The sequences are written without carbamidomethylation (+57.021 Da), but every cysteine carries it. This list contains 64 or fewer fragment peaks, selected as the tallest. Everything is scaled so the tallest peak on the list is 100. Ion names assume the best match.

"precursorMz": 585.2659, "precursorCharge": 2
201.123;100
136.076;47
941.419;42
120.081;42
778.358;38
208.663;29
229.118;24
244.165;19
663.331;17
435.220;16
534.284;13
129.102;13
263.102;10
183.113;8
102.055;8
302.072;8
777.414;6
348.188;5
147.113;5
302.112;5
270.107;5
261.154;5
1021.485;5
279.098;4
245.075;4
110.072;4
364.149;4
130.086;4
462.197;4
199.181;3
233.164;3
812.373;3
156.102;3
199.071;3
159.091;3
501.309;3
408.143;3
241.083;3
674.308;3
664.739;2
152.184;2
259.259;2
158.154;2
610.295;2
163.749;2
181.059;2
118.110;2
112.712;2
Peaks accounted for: 102.055 is imm E; 129.102 is y1-H2O+; 130.086 is y1-NH3+; 136.076 is imm Y; 147.113 is y1+; 201.123 is a2+; 229.118 is b2+; 245.075 is internal-DE; 261.154 is y3+; 279.098 is internal-YD; 348.188 is y4+; 408.143 is internal-YDE; 435.220 is y5+; 534.284 is y6+; 663.331 is y7+; 778.358 is y8+; 941.419 is y9+
Top candidate: DLYDEVSSGGK
ID confidence: 90%
Molecular formula: C49H76N12O21
Monoisotopic mass: 1168.5248 Da
Intensity explained: 64%
Bond coverage: 8 of 10
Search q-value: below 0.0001
Order not shown by the fragments: D1-L2

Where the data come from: Taxon: Arabidopsis thaliana. Sample details: strain: Columbia-0; genotype: wild type. Enzymatic digestion was performed using trypsin. Instrument and fragmentation method: Q Exactive HF, HCD.